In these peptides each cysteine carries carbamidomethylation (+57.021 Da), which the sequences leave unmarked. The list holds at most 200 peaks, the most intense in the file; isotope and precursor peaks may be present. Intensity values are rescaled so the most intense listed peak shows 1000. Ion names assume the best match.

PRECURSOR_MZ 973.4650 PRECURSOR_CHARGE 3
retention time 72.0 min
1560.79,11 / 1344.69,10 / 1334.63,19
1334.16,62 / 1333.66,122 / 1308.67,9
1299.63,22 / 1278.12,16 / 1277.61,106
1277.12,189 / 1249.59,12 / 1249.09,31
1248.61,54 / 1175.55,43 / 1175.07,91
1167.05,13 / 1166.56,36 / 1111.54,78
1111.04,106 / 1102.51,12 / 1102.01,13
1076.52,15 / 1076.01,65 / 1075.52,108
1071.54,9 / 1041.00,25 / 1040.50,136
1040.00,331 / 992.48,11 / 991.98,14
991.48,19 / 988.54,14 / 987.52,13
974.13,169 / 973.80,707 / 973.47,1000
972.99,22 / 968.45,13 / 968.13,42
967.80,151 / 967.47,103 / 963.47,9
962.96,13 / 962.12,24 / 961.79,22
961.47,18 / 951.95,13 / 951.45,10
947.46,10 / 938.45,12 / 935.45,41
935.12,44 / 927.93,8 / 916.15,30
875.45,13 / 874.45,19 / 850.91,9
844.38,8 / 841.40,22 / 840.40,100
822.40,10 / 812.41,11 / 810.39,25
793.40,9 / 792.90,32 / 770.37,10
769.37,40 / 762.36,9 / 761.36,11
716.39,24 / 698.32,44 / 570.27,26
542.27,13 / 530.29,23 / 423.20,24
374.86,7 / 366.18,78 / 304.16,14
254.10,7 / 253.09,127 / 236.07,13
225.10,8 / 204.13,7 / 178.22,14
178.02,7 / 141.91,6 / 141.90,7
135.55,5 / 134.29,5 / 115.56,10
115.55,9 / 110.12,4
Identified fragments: 304.16 is y2+; 716.39 is y6+; 1299.63 is y12+; 792.90 is y14++; 962.96 is y17++; 991.48 is y18++; 1040.00 is y19++; 1075.52 is y20++; 1111.04 is y21++; 1175.07 is y22++; 1248.61 is y23++; 1277.12 is y24++; 1333.66 is y25++; 935.12 is y26+++; 253.09 is b2+; 366.18 is b3+; 423.20 is b4+; 570.27 is b5+; 698.32 is b6+; 769.37 is b7+; 840.40 is b8+; 1334.63 is b13+; 810.39 is b15++; 951.45 is b19++; 1102.01 is b21++; 1071.54 is y9-NH3+; 1166.56 is y22-NH3++; 822.40 is b8-H2O+; 225.10 is a2+; 542.27 is a5+; 812.41 is a8+; 967.47 is prec-H2O+++; 973.47 is prec+++; 254.10 is b2+ isotope; 770.37 is b7+ isotope; 793.40 is y14++ isotope; 935.45 is y26+++ isotope; 951.95 is b19++ isotope; 967.80 is prec-H2O+++ isotope; 968.13 is prec-H2O+++ 2nd isotope; 973.80 is prec+++ isotope; 974.13 is prec+++ 2nd isotope; 991.98 is y18++ isotope; 992.48 is y18++ 2nd isotope; 1040.50 is y19++ isotope; 1041.00 is y19++ 2nd isotope; 1076.01 is y20++ isotope; 1076.52 is y20++ 2nd isotope; 1102.51 is b21++ isotope; 1277.61 is y24++ isotope; 1278.12 is y24++ 2nd isotope; 1334.16 is y25++ isotope
Sequence: DHLGFQAAPGPQDREPGGAWDLVAEER
P(correct): 99%
Chemical formula: C127H188N38O42
Backbone bonds with an ion: 15 of 26
Precursor neutral mass: 2917.373 Da

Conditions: The digesting enzyme was trypsin. Fragmentation was carried out by HCD, with Orbitrap Fusion Lumos as the instrument.